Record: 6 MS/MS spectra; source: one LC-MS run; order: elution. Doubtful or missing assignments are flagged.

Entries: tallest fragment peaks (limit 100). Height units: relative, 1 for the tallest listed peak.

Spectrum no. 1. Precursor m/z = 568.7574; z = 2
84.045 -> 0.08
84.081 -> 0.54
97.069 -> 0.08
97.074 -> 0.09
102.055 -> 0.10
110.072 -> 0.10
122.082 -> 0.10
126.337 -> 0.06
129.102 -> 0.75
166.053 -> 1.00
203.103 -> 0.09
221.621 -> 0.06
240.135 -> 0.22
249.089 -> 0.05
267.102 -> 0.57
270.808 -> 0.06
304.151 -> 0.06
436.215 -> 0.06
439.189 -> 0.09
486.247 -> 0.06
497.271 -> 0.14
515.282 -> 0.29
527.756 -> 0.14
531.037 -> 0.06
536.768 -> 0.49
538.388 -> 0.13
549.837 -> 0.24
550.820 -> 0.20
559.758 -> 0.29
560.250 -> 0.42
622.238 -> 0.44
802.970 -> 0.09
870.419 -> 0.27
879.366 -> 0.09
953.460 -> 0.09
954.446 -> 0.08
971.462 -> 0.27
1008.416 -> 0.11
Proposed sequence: KEKEPEETM(+15.99)
Probability correct: 90%
Formula: C46H77N11O20S | Error: -5.7 ppm | From protein: Ribonuclease 3 (DROSHA, Q9NRR4) | Measured neutral mass: 1135.500 Da
Fragment ions: y1 = 166.053 | y2 = 267.102 | immonium K-NH3 = 84.081 | y5 = 622.238 | parent-NH3++ = 560.250 | parent-H2O++ = 559.758 | b4 = 515.282 | b7 = 870.419 | b8 = 971.462 | b2-H2O = 240.135 | b4-H2O = 497.271 | y8 = 1008.416 | immonium E = 102.055 | b8-H2O = 953.460 | y2-CH4SO = 203.103 | immonium E-H2O = 84.045 | b8-NH3 = 954.446 | y2-H2O = 249.089

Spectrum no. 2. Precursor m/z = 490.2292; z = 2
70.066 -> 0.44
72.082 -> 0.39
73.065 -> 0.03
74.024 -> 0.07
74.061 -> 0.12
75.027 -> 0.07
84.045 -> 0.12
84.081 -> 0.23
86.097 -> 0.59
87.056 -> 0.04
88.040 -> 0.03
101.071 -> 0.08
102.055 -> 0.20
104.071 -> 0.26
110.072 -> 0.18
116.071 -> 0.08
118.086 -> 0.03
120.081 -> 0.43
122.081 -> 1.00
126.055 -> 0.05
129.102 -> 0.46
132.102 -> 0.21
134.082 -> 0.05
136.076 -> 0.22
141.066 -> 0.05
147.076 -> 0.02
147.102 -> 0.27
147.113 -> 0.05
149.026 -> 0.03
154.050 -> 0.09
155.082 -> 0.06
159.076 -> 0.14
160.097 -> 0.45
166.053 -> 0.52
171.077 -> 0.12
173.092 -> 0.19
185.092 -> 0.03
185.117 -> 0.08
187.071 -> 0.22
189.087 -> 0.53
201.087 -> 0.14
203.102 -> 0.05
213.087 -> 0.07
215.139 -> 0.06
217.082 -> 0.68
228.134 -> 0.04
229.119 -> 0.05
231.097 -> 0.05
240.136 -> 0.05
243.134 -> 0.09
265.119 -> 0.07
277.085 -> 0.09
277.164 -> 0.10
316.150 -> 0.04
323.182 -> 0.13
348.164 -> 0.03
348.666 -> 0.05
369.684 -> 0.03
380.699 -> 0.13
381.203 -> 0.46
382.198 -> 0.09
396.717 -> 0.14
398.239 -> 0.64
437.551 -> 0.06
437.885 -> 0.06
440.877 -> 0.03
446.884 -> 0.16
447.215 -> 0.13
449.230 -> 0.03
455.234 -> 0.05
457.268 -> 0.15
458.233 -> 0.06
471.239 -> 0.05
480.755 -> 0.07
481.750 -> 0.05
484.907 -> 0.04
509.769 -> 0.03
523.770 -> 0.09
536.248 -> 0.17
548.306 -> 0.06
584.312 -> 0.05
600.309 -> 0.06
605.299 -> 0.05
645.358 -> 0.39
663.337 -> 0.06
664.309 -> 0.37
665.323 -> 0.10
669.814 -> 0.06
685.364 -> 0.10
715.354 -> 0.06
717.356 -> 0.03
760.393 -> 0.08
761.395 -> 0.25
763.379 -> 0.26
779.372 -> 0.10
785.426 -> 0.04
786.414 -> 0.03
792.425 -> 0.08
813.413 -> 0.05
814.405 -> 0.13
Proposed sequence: SEVQDRVM(+15.99)
Probability correct: 80%
Other contenders: AENRLTEM(+15.99), 5%
The evidence is split between these peptides.
Measured neutral mass: 978.444 Da
Fragment ions, assuming the first: b2 = 217.082 | a2 = 189.087 | y1 = 166.053 | immonium V = 72.082 | y5 = 664.309 | y6 = 763.379 | immonium E = 102.055 | y4 = 536.248 | b7 = 814.405 | immonium E-H2O = 84.045 | y6++ = 382.198 | immonium Q = 101.071 | y2 = 265.119 | parent-CH4SO++ = 458.233 | y5-CH4SO = 600.309 | b3 = 316.150 | a7 = 786.414 | immonium D = 88.040

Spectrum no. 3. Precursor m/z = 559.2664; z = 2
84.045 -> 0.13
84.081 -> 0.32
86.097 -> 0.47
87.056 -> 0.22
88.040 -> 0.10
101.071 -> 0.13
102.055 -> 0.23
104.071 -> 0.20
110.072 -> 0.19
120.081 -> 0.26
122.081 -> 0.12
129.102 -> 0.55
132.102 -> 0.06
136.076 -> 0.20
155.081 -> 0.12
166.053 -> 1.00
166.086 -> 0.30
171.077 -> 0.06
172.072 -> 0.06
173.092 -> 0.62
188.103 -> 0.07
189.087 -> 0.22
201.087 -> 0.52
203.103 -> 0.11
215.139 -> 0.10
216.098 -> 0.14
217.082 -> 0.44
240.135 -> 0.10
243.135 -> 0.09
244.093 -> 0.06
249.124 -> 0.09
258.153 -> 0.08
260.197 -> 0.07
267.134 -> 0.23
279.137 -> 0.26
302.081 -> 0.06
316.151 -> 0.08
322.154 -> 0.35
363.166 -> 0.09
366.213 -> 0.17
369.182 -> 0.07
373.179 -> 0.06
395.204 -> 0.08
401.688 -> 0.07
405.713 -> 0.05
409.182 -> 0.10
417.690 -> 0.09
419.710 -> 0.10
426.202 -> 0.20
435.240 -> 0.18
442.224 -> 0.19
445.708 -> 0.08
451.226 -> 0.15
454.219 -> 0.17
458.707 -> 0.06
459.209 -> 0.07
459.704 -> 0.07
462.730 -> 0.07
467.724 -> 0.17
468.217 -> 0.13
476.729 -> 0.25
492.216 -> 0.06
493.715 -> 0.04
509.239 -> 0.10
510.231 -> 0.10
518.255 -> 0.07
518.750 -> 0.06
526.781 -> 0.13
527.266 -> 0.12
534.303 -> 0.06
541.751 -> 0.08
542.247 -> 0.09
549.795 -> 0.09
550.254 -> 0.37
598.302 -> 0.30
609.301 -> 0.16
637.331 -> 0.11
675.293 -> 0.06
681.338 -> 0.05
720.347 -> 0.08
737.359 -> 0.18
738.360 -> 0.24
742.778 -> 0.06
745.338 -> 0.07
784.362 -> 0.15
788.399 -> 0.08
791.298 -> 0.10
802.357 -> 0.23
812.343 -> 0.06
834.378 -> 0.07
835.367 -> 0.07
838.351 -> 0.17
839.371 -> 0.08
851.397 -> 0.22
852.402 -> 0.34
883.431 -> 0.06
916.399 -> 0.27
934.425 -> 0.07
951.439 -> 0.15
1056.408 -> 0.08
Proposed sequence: KEHDVQNTF
Probability correct: 99%
Formula: C48H72N14O17 | Error: -1.6 ppm | From protein: 3-oxoacyl-[acyl-carrier-protein] reductase (CBR4, Q8N4T8) | Measured neutral mass: 1116.518 Da
Fragment ions: parent-H2O++ = 550.254 | immonium K-NH3 = 84.081 | y1 = 166.086 | immonium F = 120.081 | b8++ = 476.729 | y2 = 267.134 | immonium E = 102.055 | b7 = 851.397 | immonium N = 87.056 | b7++ = 426.202 | immonium H = 110.072 | b6 = 737.359 | b8-H2O++ = 467.724 | b5 = 609.301 | b8-NH3++ = 468.217 | immonium E-H2O = 84.045 | immonium Q = 101.071 | b4 = 510.231 | y4 = 509.239 | b2-H2O = 240.135 | immonium D = 88.040 | y3-H2O = 363.166 | b7-NH3++ = 417.690 | y2-H2O = 249.124 | b3 = 395.204 | b8-H2O = 934.425 | b7-NH3 = 834.378 | b6++ = 369.182 | b4-H2O = 492.216

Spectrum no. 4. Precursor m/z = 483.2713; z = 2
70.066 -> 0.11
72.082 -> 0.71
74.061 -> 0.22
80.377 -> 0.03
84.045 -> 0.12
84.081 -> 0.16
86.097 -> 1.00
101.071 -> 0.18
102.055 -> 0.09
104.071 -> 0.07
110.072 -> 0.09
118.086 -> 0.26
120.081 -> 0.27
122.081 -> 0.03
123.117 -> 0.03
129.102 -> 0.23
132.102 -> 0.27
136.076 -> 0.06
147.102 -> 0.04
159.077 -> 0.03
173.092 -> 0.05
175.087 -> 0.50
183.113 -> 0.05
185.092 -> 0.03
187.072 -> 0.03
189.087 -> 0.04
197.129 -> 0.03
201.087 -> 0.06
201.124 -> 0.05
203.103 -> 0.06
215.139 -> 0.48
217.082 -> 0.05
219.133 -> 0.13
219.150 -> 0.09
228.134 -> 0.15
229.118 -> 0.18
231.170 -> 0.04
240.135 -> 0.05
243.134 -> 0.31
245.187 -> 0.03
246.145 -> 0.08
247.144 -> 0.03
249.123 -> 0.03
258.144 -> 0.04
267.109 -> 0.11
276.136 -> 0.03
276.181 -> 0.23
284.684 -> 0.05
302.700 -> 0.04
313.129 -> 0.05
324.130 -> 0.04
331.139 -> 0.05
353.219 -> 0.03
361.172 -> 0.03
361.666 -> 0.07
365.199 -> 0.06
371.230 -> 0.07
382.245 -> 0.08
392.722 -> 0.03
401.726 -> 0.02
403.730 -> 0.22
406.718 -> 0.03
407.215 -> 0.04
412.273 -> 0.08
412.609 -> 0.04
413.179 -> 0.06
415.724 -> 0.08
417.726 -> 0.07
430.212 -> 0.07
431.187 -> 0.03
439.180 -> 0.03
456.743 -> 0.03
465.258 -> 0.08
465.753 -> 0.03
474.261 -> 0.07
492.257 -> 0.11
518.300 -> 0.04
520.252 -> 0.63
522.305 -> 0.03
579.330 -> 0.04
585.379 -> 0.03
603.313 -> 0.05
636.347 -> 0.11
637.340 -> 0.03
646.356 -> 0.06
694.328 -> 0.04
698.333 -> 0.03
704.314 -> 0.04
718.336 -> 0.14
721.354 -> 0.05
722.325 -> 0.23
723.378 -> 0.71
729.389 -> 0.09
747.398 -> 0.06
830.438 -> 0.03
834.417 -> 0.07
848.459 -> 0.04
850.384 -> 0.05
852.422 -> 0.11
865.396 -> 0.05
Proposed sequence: KEIFQTTV
Probability correct: 99%
Formula: C44H72N10O14 | Error: +5.3 ppm | From protein: Transformation/transcription domain-associated protein (TRRAP, Q9Y4A5) | Measured neutral mass: 964.528 Da
Fragment ions: immonium L/I = 86.097 | immonium V = 72.082 | immonium F = 120.081 | y1 = 118.086 | immonium T = 74.061 | immonium Q = 101.071 | immonium K-NH3 = 84.081 | y2 = 219.133 | immonium E-H2O = 84.045 | immonium E = 102.055 | b6-H2O = 729.389 | b7-H2O++ = 415.724 | parent-H2O++ = 474.261 | b3 = 371.230 | b5 = 646.356 | b6 = 747.398 | b6-H2O++ = 365.199 | y2-H2O = 201.124 | b2-H2O = 240.135 | b4 = 518.300 | b7 = 848.459 | b2 = 258.144 | b3-H2O = 353.219 | b7-H2O = 830.438
Probable co-eluting peptide: LESGGFRSL, 2+, precursor 483.26. Ions: y1 = 132.102 | b2 = 243.134 | y4 = 522.305 | y5 = 579.330 | y6 = 636.347 | y7 = 723.378 | b8 = 834.417 | y8 = 852.422

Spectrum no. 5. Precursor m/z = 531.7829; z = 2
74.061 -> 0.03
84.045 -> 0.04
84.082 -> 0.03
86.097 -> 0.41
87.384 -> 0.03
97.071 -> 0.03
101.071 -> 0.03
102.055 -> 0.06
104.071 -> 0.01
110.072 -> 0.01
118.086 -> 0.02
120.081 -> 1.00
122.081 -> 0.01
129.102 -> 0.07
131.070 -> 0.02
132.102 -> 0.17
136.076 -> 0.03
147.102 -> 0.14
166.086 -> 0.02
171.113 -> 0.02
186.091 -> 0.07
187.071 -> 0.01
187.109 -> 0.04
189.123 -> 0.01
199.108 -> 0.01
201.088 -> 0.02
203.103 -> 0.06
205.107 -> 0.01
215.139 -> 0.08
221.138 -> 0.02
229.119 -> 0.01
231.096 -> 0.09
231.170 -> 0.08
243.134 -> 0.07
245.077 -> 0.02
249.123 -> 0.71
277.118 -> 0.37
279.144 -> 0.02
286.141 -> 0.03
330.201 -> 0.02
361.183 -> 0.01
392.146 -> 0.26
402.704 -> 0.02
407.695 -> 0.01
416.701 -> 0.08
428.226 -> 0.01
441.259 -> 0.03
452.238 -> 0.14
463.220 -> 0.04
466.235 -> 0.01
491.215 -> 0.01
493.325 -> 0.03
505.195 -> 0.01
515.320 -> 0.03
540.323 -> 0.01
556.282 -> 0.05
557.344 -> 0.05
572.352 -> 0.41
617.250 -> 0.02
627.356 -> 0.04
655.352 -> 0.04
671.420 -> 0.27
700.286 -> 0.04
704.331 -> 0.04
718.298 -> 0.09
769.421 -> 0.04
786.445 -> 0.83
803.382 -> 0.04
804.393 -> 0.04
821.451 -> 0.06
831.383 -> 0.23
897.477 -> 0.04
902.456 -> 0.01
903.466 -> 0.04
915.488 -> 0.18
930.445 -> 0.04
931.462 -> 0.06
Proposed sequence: FEDVGRQVL
Probability correct: 99%
Formula: C47H75N13O15 | Error: +0.6 ppm | From protein: Mitochondrial-processing peptidase subunit alpha (PMPCA, Q10713) | Measured neutral mass: 1061.551 Da
Fragment ions: immonium F = 120.081 | y7 = 786.445 | a2 = 249.123 | immonium L/I = 86.097 | y5 = 572.352 | b2 = 277.118 | y6 = 671.420 | b3 = 392.146 | y8 = 915.488 | y1 = 132.102 | y2 = 231.170 | b7++ = 416.701 | immonium E = 102.055 | b8 = 931.462 | y7-NH3 = 769.421 | a4 = 463.220 | b6 = 704.331 | immonium E-H2O = 84.045 | a8 = 903.466 | y8-H2O = 897.477 | immonium Q = 101.071 | internal VGRQ = 441.259 | internal ED = 245.077 | internal DVGR = 428.226 | b8++ = 466.235 | b7-H2O++ = 407.695 | b4 = 491.215

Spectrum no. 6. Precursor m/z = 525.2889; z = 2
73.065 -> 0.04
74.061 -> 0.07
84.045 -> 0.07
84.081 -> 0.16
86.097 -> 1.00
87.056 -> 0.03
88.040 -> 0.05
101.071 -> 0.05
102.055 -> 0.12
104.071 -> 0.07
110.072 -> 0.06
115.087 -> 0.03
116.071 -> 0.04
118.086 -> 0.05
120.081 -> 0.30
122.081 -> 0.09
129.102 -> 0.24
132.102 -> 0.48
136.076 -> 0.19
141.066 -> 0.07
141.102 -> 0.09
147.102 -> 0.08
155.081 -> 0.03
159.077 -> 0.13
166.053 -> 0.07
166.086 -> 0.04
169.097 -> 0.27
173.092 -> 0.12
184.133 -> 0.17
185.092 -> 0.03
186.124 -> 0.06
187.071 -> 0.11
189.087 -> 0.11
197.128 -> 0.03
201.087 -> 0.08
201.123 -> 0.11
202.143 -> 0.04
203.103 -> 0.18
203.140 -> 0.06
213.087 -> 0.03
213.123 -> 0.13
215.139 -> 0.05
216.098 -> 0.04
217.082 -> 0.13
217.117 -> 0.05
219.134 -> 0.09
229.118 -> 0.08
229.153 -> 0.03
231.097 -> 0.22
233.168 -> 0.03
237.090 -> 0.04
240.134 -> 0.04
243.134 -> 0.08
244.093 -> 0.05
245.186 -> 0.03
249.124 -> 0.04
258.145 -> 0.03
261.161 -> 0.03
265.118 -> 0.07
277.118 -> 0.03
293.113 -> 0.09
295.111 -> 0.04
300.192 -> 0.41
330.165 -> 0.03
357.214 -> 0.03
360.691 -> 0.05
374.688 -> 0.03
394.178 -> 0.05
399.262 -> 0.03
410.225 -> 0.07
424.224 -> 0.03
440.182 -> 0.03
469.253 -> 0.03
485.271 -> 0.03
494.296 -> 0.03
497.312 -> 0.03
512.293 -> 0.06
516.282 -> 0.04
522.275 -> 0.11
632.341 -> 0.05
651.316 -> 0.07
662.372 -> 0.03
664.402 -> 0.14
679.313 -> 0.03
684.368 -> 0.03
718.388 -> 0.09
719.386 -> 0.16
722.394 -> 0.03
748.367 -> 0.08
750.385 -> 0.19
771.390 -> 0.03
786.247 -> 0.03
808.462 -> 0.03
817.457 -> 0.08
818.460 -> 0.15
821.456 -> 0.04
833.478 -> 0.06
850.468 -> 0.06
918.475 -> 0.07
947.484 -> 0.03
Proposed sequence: VEKMYVPAL
Probability correct: 99%
Formula: C49H80N10O13S | Error: +0.5 ppm | From protein: DNA topoisomerase 2-alpha (TOP2A, P11388) | Measured neutral mass: 1048.563 Da
Fragment ions: immonium L/I = 86.097 | y1 = 132.102 | y3 = 300.192 | b6 = 750.385 | immonium Y = 136.076 | immonium K-NH3 = 84.081 | immonium E = 102.055 | a2 = 201.123 | internal KMYV = 522.275 | b2 = 229.118 | b5 = 651.316 | b8 = 918.475 | immonium E-H2O = 84.045 | y2 = 203.140 | internal MYV = 394.178 | parent-H2O++ = 516.282 | y7 = 821.456 | a6 = 722.394 | y4 = 399.262 | b3 = 357.214 | b7++ = 424.224

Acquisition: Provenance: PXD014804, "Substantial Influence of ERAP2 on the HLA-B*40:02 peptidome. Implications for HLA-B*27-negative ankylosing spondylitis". Organism: Homo sapiens. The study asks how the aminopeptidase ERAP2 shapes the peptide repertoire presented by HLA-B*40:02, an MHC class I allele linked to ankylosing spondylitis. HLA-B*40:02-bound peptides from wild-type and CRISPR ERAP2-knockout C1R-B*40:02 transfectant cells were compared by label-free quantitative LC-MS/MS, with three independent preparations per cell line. The sample: strain: HMy2.C1R transfected with HLA-B*40:02; material: B lymphoblastoid cells; extract: HLA class I-bound peptides (W6/32 immunoaffinity, acid elution). Digestion: none; peptides measured without protease treatment. For these measurements the instrument was Q Exactive and fragmentation was done by HCD.